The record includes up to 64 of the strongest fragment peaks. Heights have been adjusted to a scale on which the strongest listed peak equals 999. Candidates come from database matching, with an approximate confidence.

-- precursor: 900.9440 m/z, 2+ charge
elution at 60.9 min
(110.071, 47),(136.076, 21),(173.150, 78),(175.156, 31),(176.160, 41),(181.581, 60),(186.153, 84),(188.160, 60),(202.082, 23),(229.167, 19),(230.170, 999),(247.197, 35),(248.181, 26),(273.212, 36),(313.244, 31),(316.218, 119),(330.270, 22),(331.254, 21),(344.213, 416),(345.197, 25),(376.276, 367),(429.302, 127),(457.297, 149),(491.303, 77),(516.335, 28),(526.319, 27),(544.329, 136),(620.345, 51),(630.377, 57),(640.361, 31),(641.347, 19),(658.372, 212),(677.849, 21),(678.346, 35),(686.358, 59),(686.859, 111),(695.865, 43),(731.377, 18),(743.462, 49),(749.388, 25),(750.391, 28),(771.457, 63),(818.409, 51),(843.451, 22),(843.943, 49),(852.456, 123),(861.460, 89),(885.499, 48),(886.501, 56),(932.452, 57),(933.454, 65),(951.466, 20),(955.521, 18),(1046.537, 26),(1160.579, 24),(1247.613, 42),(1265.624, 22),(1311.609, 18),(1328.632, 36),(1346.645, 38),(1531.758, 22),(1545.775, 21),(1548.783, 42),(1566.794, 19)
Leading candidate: [TMT6plex]-NLSNINS[Phospho]EEDK[TMT6plex] (99%)
Elemental formula: C66[13C]8H124N17[15N]2O30P
Monoisotopic mass: 1799.8708 Da
Intensity explained: 66%
Bond coverage: 10 of 10
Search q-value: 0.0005
Protein match: Uncharacterized protein (PF3D7_1147300, Q8IHP7)
Location: 902-912
Organism: Plasmodium falciparum
Residues the ladder does not order: none
Fragment annotation: [(202.082, "internal SN"), (230.170, "whole tag"), (316.218, "a1"), (344.213, "b1"), (376.276, "y1"), (429.302, "a2"), (457.297, "b2"), (491.303, "y2"), (516.335, "a3"), (526.319, "b3-H2O"), (544.329, "b3"), (620.345, "y3"), (630.377, "a4"), (640.361, "b4-H2O"), (641.347, "b4-NH3"), (658.372, "b4"), (731.377, "y4-H2O"), (743.462, "a5"), (749.388, "y4"), (771.457, "b5"), (818.409, "y5-H3PO4"), (885.499, "b6"), (932.452, "y6-H3PO4"), (933.454, "y6-H3PO4 iso1")]

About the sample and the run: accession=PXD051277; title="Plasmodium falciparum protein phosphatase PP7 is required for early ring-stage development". The material is from Plasmodium falciparum 3D7. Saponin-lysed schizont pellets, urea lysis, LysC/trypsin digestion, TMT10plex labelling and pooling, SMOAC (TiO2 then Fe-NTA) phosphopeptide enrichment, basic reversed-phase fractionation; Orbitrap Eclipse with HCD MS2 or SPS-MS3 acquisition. Sample details: strain: 3D7 DiCre PP7-HA:loxP; material: schizonts (saponin-lysed parasite pellet); medium: RPMI 1640 with Albumax II in human erythrocytes; extract: SMOAC phosphopeptide enrichment, basic reversed-phase fractionation; tmt channels: vehicle (DMSO) vs rapamycin-induced PP7 disruption, 5 each; fraction: fraction 4. The digestion used trypsin. Measured on Orbitrap Eclipse (HCD).